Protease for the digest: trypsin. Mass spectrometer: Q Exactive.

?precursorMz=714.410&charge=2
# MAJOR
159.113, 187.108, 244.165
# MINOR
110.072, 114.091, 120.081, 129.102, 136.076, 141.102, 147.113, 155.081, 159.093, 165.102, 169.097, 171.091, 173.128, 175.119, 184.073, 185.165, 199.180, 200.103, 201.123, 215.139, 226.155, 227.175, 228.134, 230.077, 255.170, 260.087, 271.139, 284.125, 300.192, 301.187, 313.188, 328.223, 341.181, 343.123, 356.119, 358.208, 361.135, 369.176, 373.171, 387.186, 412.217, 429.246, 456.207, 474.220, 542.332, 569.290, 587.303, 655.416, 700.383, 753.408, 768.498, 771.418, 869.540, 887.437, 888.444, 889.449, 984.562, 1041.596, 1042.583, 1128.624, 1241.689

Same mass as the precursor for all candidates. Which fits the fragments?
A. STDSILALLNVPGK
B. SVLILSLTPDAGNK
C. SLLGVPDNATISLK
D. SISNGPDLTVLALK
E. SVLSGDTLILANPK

SVLSGDTLILANPK, labeled E. b and y ion matches: 2 for A, 5 for B, 2 for C, 2 for D and 13 for E.

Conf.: 0.99
What each peak is: 129.102 -> y1-H2O, 147.113 -> y1, 159.113 -> a2, 169.097 -> b2-H2O, 173.128 -> LS-CO internal, 187.108 -> b2, 199.180 -> LI-CO internal, 201.123 -> LS internal, 215.139 -> TL internal, 226.155 -> y2-H2O, 227.175 -> LI internal, 244.165 -> y2, 260.087 -> SGD internal, 300.192 -> b3, 328.223 -> TLI internal, 341.181 -> y3-NH3, 358.208 -> y3, 361.135 -> SGDT internal, 373.171 -> LSGD internal, 387.186 -> GDTL internal, 412.217 -> y4-NH3, 429.246 -> y4, 542.332 -> y5, 655.416 -> y6, 768.498 -> y7, 869.540 -> y8, 984.562 -> y9, 1041.596 -> y10, 1128.624 -> y11